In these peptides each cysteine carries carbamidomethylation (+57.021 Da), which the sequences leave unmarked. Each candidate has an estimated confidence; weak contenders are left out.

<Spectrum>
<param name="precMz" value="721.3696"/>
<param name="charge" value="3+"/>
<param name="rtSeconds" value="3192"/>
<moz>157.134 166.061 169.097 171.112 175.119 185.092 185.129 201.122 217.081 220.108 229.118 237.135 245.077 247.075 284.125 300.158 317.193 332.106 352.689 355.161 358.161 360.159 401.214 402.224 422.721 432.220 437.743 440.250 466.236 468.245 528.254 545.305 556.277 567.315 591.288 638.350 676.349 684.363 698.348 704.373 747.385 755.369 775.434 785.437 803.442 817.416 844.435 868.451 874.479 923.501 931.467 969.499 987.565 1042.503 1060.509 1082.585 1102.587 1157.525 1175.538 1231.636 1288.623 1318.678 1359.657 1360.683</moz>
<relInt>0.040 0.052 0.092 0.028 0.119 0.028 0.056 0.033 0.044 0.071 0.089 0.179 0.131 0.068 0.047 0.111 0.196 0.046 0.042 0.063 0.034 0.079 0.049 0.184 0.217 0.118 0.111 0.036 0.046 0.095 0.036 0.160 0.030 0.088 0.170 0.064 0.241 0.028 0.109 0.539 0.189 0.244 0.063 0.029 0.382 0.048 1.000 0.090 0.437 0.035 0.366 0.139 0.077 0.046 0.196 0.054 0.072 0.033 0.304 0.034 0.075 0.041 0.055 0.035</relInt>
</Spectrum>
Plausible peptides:
  VHPDAALVALDESPAMLDAAR (confidence 99%)
Modifications: none; Elemental formula: C93H152N26O31S; Theoretical neutral mass: 2161.0838 Da; Bond coverage: 15 of 20; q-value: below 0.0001; From protein: Methyltransferase (FRAAL6820, Q0RAU7); Location: 58-78; Stretches of unproven order: V1-H2, P3-A6
Explained peaks: 157.134 internal AL-CO, 169.097 internal PA, 171.112 internal VA, 175.119 y1, 185.092 internal SP, 185.129 internal AL, 201.122 internal LD-CO, 217.081 internal ES, 229.118 internal LD, 237.135 b2, 245.077 internal DE, 284.125 internal PDA, 300.158 internal ALD, 317.193 y3, 332.106 internal DES, 352.689 b7 2+, 355.161 internal PDAA, 358.161 internal LDE, 360.159 internal MLD, 402.224 b8 2+, 422.721 y8 2+, 432.220 y4, 437.743 b9 2+, 466.236 y9 2+, 468.245 internal PDAAL, 545.305 y5, 567.315 internal PDAALV, 591.288 b6, 676.349 y6, 704.373 b7, 747.385 y7, 785.437 b8-H2O, 803.442 b8, 844.435 y8, 874.479 b9, 931.467 y9, 987.565 b10, 1042.503 y10-H2O, 1060.509 y10, 1102.587 b11, 1157.525 y11-H2O, 1175.538 y11, 1231.636 b12, 1288.623 y12, 1359.657 y13

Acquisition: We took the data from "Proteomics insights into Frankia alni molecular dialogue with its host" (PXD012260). This one is from Frankia alni ACN14a. Recorded for this sample: strain: ACN14a. The peptides result from digestion with trypsin. Measurements were performed with Q Exactive as the instrument.